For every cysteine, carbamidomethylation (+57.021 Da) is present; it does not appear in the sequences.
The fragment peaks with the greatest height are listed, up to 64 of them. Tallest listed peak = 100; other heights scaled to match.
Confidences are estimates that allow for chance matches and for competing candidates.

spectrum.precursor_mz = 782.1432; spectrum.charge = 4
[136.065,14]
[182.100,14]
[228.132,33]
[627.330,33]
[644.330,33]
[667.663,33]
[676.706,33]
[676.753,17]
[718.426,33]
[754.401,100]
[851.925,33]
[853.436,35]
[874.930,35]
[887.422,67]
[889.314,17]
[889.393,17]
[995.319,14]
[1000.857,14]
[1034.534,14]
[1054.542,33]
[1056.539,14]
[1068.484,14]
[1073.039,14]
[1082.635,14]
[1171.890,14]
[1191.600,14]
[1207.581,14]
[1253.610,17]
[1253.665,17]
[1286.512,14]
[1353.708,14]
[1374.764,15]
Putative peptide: ELSEKPSHHGATGAATGAAVGAAAGTAGASGLGHR (weak)
Observed mass: 3124.544 Da
Ions assigned: 627.33 y15^2, 667.66 b22^3, 754.40 y8, 851.93 b18^2, 853.44 y21-18^2, 887.42 b19^2, 1054.54 y12, 1253.61 y15

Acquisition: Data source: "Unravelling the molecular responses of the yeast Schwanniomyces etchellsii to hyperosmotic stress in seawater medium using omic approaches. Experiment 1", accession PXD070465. Conditions of this sample: organism: Schwanniomyces etchellsii; strain: CECT 11406; material: yeast cells. enzyme=trypsin. The instrument used was TripleTOF 6600+.